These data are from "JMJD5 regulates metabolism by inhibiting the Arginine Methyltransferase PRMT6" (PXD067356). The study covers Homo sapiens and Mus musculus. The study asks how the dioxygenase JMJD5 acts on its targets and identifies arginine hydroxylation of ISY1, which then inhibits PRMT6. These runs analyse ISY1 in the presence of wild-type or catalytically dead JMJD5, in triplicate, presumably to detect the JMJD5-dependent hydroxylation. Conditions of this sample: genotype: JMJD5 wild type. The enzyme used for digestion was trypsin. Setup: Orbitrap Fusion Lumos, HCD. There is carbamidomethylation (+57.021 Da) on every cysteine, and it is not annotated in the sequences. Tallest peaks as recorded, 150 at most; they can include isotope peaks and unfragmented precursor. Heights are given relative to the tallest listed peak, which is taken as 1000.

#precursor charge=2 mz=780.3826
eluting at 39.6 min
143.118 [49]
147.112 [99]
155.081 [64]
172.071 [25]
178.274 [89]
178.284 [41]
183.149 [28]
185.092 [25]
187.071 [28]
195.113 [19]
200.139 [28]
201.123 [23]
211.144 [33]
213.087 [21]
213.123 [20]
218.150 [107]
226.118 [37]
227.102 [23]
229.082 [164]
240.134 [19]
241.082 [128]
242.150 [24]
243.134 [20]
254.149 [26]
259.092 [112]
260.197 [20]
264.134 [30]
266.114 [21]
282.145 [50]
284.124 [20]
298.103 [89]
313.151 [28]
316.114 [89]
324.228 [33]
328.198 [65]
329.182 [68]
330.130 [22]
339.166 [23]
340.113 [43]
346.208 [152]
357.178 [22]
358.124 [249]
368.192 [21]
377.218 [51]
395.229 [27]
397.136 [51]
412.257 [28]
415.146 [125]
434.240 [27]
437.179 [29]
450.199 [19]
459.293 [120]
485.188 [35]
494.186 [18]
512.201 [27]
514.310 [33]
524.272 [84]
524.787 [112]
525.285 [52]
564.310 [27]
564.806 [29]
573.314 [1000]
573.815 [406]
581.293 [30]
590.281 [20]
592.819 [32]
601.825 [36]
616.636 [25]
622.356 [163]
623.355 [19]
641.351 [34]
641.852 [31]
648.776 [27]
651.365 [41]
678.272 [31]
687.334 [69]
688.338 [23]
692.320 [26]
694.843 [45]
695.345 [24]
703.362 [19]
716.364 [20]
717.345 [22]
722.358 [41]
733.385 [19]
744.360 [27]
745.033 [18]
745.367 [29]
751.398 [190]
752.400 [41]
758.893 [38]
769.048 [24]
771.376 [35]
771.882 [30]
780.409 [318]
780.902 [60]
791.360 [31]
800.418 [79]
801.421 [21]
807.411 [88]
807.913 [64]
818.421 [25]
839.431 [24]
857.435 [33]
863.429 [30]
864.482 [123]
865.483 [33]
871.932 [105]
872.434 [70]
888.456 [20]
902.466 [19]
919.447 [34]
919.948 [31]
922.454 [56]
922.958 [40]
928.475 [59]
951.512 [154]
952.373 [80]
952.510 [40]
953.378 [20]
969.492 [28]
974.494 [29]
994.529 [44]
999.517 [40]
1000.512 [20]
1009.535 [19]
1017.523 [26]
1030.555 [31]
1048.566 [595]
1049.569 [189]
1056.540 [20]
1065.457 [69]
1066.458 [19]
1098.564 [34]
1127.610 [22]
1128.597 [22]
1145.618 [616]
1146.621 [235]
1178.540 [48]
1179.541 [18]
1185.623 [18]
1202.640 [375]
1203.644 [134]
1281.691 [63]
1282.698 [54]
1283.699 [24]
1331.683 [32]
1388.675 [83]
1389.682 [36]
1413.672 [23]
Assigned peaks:
* 147.11 = y1
* 218.15 = y2
* 346.21 = y3
* 459.29 = y4
* 622.36 = y5
* 751.40 = y6
* 864.48 = y7
* 951.51 = y8
* 1048.57 = y9
* 524.79 = y9²⁺
* 1145.62 = y10
* 573.31 = y10²⁺
* 1202.64 = y11
* 601.83 = y11²⁺
* 1331.68 = y12
* 229.08 = b2
* 358.12 = b3
* 415.15 = b4
* 512.20 = b5
* 200.14 = y2-H2O
* 201.12 = y2-NH3
* 328.20 = y3-H2O
* 329.18 = y3-NH3
* 733.39 = y6-H2O
* 1030.56 = y9-H2O
* 1127.61 = y10-H2O
* 1128.60 = y10-NH3
* 564.31 = y10-H2O²⁺
* 564.81 = y10-NH3²⁺
* 1185.62 = y11-NH3
* 592.82 = y11-H2O²⁺
* 722.36 = y13-NH3²⁺
* 340.11 = b3-H2O
* 397.14 = b4-H2O
* 494.19 = b5-H2O
* 678.27 = b7-H2O
* 791.36 = b8-H2O
* 330.13 = a3
* 771.38 = precursor-H2O²⁺
* 155.08 = int(GP)
* 185.09 = int(PS)
* 187.07 = int(EG)
* 195.11 = int(PP)
* 241.08 = int(EE-H2O)
* 242.15 = int(IQ)
* 243.13 = int(LE)
* 259.09 = int(EE)
* 264.13 = int(PPS-H2O)
* 266.11 = int(EGP-H2O)
* 282.15 = int(PPS)
* 284.12 = int(EGP)
* 298.10 = int(EEG-H2O)
* 316.11 = int(EEG)
* 339.17 = int(GPPS)
* 395.23 = int(PPSL)
* 524.27 = int(PPSLE)
* 590.28 = int(PSLEY)
* 687.33 = int(PPSLEY)
* 703.36 = int(PSLEYI)
* 525.29 = y9²⁺ 13C
* 573.82 = y10²⁺ 13C
* 623.36 = y5 13C
* 688.34 = int(PPSLEY) 13C
* 752.40 = y6 13C
* 771.88 = precursor-H2O²⁺ 13C
* 865.48 = y7 13C
* 952.51 = y8 13C
* 1049.57 = y9 13C
* 1146.62 = y10 13C
* 1203.64 = y11 13C
Proposed peptide: [Acetyl]-GEEGPPSLEYIQAK
Match confidence: 99%
PTMs: acetylation on the N-terminus | Monoisotopic mass: 1558.7515 Da | Precursor mass error: -0.5 ppm | Cleavages seen: 12 of 13 | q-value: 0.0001 | Precursor neutral mass: 1558.751 Da | Order not shown by the fragments: G1-E2